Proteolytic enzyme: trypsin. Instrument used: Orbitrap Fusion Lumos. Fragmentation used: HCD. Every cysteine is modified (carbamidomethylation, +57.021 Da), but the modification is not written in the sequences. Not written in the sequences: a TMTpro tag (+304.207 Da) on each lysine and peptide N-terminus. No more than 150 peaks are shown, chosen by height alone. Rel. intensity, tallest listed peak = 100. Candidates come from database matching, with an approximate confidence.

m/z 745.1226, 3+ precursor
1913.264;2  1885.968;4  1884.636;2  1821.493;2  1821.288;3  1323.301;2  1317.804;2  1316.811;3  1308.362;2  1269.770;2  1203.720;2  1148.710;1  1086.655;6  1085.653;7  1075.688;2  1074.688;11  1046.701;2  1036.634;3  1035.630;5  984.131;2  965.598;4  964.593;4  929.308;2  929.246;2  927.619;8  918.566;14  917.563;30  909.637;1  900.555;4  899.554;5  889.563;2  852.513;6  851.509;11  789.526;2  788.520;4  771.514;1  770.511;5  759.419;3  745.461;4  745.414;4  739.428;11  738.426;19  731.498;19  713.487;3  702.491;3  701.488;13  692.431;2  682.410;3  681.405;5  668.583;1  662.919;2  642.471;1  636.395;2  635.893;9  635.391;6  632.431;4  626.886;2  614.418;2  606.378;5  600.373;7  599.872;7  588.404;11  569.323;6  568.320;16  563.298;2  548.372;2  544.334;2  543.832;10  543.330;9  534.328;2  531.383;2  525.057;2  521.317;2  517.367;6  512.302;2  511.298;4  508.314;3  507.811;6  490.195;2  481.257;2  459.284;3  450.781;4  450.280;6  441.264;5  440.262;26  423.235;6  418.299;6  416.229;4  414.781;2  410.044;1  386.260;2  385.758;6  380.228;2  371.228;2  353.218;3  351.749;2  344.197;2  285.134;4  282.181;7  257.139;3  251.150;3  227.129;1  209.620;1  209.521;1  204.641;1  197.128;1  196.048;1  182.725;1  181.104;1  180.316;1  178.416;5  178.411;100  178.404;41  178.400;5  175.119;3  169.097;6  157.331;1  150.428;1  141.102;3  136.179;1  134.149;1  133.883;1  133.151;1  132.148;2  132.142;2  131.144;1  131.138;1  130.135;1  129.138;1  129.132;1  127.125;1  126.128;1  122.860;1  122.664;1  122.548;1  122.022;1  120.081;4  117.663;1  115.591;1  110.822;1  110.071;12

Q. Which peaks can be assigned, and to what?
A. 175.12 (y1 +R), 440.26 (y4 +PPA), 511.30 (y5 +A), 568.32 (y6 +G), 681.41 (y7 +L), 738.43 (y8 +G), 851.51 (y9 +L), 964.59 (y10 +L), 1035.63 (y11 +A), 1148.71 (y12 +L), 1316.81 (y14 +PA), 418.30 (b1 +L), 517.37 (b2 +V), 588.40 (b3 +A), 701.49 (b4 +L), 788.52 (b5 +S), 917.56 (b6 +E), 1085.65 (b8 +PA), 1269.77 (b10 +LA), 423.24 (y4-NH3), 770.51 (b5-H2O), 899.55 (b6-H2O), 889.56 (a6), 282.18 (int PAL), 353.22 (int PALA), 371.23 (int VALS), 126.13 (tag reporter), 127.13 (tag reporter), 129.13 (tag reporter), 129.14 (tag reporter), 130.14 (tag reporter), 131.14 (tag reporter), 131.14 (tag reporter), 132.14 (tag reporter), 132.15 (tag reporter), 133.15 (tag reporter), 134.15 (tag reporter), 441.26 (y4 isotope), 512.30 (y5 isotope), 569.32 (y6 isotope), 682.41 (y7 isotope), 702.49 (b4 isotope), 739.43 (y8 isotope), 771.51 (b5-H2O isotope), 789.53 (b5 isotope), 852.51 (y9 isotope), 900.56 (b6-H2O isotope), 918.57 (b6 isotope), 965.60 (y10 isotope), 1036.63 (y11 isotope), 1086.66 (b8 isotope), 1317.80 (y14 isotope)

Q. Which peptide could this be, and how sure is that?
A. LVALSEPALALLGLGAPPAR, 99%

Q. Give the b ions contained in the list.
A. b1, b2, b3, b4, b5, b6, b8 and b10.

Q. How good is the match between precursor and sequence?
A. Expected m/z 745.1250; deviation -3.2 ppm.